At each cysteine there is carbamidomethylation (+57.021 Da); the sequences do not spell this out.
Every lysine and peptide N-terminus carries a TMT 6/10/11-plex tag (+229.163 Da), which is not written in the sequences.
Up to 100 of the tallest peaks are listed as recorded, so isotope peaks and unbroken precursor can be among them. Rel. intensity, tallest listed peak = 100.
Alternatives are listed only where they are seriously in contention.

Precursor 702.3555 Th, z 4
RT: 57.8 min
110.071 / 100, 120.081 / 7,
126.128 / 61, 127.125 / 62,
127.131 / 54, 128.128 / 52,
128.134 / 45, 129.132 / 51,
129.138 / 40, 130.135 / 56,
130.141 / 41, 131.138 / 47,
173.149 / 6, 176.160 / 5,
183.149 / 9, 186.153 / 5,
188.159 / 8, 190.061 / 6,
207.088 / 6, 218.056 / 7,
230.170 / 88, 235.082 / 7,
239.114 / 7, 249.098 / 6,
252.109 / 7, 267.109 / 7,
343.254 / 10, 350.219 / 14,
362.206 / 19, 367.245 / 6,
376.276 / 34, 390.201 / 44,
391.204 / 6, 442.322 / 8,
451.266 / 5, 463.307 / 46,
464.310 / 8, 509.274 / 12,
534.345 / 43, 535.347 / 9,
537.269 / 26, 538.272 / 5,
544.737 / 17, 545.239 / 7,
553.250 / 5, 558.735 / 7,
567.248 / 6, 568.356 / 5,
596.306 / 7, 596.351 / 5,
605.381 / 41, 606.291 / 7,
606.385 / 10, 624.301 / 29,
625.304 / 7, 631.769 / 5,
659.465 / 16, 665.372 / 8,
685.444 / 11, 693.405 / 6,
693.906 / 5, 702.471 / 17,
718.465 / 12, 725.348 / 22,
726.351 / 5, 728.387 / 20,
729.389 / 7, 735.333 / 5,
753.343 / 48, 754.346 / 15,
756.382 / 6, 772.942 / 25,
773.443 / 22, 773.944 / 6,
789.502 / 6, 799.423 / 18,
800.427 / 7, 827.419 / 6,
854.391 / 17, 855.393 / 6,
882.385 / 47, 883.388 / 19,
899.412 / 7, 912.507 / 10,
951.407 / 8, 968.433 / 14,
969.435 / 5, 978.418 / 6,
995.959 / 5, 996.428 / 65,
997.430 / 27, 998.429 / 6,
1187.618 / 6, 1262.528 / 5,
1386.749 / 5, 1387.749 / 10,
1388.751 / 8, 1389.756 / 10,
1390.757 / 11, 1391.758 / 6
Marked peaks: y1 +K at 376.276 | y2 +S at 463.307 | y3 +A at 534.345 | y4 +A at 605.381 | y5 +L at 718.465 | y6 +A at 789.502 | y12^2 at 772.942 | b1 +C at 390.201 | b2 +F at 537.269 | b3 +S at 624.301 | b4 +E at 753.343 | b5 +E at 882.385 | b6 +N at 996.428 | b7^2 +H at 567.248 | b8 +E at 1262.528 | b8^2 at 631.769 | b3-H2O at 606.291 | b4-H2O at 735.333 | b6-H2O at 978.418 | b7-NH3^2 at 558.735 | a1 at 362.206 | a2 at 509.274 | a3 at 596.306 | a4 at 725.348 | a5 at 854.391 | a6 at 968.433 | int HE-CO at 239.114 | int HE-H2O at 249.098 | int NH at 252.109 | int HE at 267.109 | int PLR at 367.245 | int PLRTQ at 596.351 | int PLRTQC at 756.382 | immonium H at 110.071 | immonium F at 120.081 | tag ion at 230.170 | tag reporter at 126.128 | tag reporter at 127.125 | tag reporter at 127.131 | tag reporter at 128.128 | tag reporter at 128.134 | tag reporter at 129.132 | tag reporter at 129.138 | tag reporter at 130.135 | tag reporter at 130.141 | tag reporter at 131.138 | b1 iso1 at 391.204 | y2 iso1 at 464.310 | y3 iso1 at 535.347 | b2 iso1 at 538.272 | y4 iso1 at 606.385 | b3 iso1 at 625.304 | a4 iso1 at 726.351 | b4 iso1 at 754.346 | y12^2 iso1 at 773.443 | y12^2 iso2 at 773.944 | a5 iso1 at 855.393 | b5 iso1 at 883.388 | a6 iso1 at 969.435 | b6 iso1 at 997.430 | b6 iso2 at 998.429
Peptide: CFSEENHEPLRTQCALAASK, very high
PTMs: only the fixed ones
Calculated monoisotopic mass: 2805.3944 Da
Precursor error: -0.5 ppm
Backbone bonds with an ion: 14 of 19
Source protein: Vacuolar protein sorting-associated protein 35 (Vps35, Q9EQH3)
Residues: 640-659
Organism: Mus musculus
Stretches of unproven order: P9-C14

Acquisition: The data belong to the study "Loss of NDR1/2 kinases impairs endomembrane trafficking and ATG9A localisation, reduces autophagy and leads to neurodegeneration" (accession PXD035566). Source organism: Mus musculus. The study asks how loss of the kinases NDR1 and NDR2 in neurons affects brain proteostasis, endocytosis and autophagy. Hippocampi from five neuron-specific Ndr1/2 double knockout mice and five control littermates at postnatal day 20 were TMT 10-plex labelled and analysed for total proteome and phosphoproteome. Only two runs are deposited: one high-pH fraction of the total proteome acquired with two fragmentation methods. Proteolysis: trypsin. How were the spectra acquired? On Orbitrap Eclipse, using HCD.